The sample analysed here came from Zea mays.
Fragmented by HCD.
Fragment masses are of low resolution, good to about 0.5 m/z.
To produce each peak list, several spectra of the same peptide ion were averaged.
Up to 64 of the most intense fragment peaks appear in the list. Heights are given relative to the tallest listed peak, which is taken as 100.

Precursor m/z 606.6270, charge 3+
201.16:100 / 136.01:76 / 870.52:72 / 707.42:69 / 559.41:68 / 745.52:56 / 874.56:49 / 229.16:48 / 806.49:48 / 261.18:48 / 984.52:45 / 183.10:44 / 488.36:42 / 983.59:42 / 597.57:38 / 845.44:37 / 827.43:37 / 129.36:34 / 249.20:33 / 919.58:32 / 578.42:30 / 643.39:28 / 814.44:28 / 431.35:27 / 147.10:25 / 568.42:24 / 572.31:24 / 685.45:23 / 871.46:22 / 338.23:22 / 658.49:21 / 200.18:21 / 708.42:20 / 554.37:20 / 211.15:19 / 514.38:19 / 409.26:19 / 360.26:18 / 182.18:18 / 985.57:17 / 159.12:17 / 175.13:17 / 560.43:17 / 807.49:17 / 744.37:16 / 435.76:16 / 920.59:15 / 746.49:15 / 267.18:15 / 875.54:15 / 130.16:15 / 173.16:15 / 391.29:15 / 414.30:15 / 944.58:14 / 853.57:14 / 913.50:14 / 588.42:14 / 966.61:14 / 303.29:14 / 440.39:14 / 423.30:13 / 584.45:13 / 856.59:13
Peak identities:
| m/z | ion |
|---|---|
| 147.10 | y1 +K |
| 303.29 | y3 +GV |
| 431.35 | y4 +Q |
| 488.36 | y5 +G |
| 559.41 | y6 +A |
| 658.49 | y7 +V |
| 745.52 | y8 +S |
| 874.56 | y9 +E |
| 267.18 | b2 +EH |
| 338.23 | b3 +A |
| 409.26 | b4 +A |
| 572.31 | b5 +Y |
| 744.37 | b7 +GD |
| 845.44 | b8 +T |
| 423.30 | b8²⁺ |
| 944.58 | b9 +V |
| 249.20 | b2-H2O |
| 391.29 | b4-H2O |
| 554.37 | b5-H2O |
| 685.45 | b14-H2O²⁺ |
| 827.43 | b8-H2O or b17-H2O²⁺ |
| 136.01 | imm. Y |
| 560.43 | y6 isotope |
| 746.49 | y8 isotope |
| 875.54 | y9 isotope |
Plausible peptides:
* EHAAYGDTVESVAGQGVK	very high, 99%
Modifications: none
Theoretical neutral mass: 1816.8592 Da
Explained intensity: 39%